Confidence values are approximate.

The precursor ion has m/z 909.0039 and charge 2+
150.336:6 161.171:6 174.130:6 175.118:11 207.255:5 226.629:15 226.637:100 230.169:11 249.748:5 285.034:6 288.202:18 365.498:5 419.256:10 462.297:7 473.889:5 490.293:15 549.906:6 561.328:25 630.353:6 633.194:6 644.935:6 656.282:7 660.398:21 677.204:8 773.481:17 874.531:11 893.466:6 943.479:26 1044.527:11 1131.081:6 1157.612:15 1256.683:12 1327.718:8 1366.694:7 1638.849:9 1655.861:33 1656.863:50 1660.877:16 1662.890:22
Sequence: [TMTpro]-NAAVLTPSENVEIR - very high
Modifications: a TMTpro tag on the N-terminus
Chemical formula: C72[13C]7H134N20[15N]2O26
Calculated monoisotopic mass: 1816.0015 Da
Precursor mass error: -4.5 ppm
Share of listed intensity explained: 39%
Protein match: Obscurin (Obscn, A2AAJ9)
Position in protein: 2456-2469
Taxon: Mus musculus
Residues the ladder does not order: P7-E9, N10-E12
Assigned peaks: 175.118: y1, 288.202: y2, 630.353: y5, 943.479: y8, 1044.527: y9, 1157.612: y10, 1256.683: y11, 1327.718: y12, 419.256: b1, 490.293: b2, 561.328: b3, 660.398: b4, 773.481: b5, 874.531: b6, 462.297: a2, 656.282: internal-PSENVE

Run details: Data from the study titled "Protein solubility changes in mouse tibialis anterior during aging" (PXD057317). The biological material was derived from Mus musculus. Recorded for this sample: material: tibialis anterior muscle; fraction: 54. Digestion of the proteins employed trypsin. Spectra were acquired by HCD fragmentation; the instrument was Orbitrap Exploris 480.